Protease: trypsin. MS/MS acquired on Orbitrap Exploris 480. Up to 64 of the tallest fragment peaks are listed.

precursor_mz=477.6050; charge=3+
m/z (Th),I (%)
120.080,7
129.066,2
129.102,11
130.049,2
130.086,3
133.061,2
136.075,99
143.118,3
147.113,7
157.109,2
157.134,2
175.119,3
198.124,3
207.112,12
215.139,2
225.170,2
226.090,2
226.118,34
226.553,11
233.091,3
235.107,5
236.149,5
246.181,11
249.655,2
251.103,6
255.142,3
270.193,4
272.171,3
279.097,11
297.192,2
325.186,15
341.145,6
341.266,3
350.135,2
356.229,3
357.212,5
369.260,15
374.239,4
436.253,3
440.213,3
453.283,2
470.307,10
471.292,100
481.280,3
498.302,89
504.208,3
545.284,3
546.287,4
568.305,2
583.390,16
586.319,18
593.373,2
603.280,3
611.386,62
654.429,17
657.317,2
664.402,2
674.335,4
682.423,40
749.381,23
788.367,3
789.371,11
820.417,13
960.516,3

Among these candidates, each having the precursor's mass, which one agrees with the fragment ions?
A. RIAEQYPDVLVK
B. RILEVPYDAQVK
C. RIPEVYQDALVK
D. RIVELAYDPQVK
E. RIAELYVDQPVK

Answer: D (RIVELAYDPQVK). For the b and y ions, the match counts are 4 for A, 7 for B, 3 for C, 15 for D and 8 for E.

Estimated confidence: almost certain, 99%
Ion assignments:
m/z 147.11: y1
m/z 246.18: y2
m/z 374.24: y3
m/z 471.29: y4
m/z 236.15: y4++
m/z 586.32: y5
m/z 749.38: y6
m/z 820.42: y7
m/z 270.19: b2
m/z 369.26: b3
m/z 498.30: b4
m/z 249.66: b4++
m/z 611.39: b5
m/z 682.42: b6
m/z 960.52: b8
m/z 129.10: y1-H2O
m/z 130.09: y1-NH3
m/z 356.23: y3-H2O
m/z 357.21: y3-NH3
m/z 453.28: y4-H2O
m/z 568.31: y5-H2O
m/z 481.28: b4-NH3
m/z 593.37: b5-H2O
m/z 297.19: b5-H2O++
m/z 341.27: a3
m/z 470.31: a4
m/z 583.39: a5
m/z 654.43: a6
m/z 198.12: internal PQ-CO
m/z 207.11: internal AY-CO
m/z 226.12: internal PQ
m/z 235.11: internal AY
m/z 251.10: internal YD-CO
m/z 279.10: internal YD
m/z 325.19: internal PQV
m/z 341.15: internal DPQ
m/z 350.14: internal AYD
m/z 440.21: internal DPQV
m/z 504.21: internal YDPQ
m/z 136.08: imm(Y)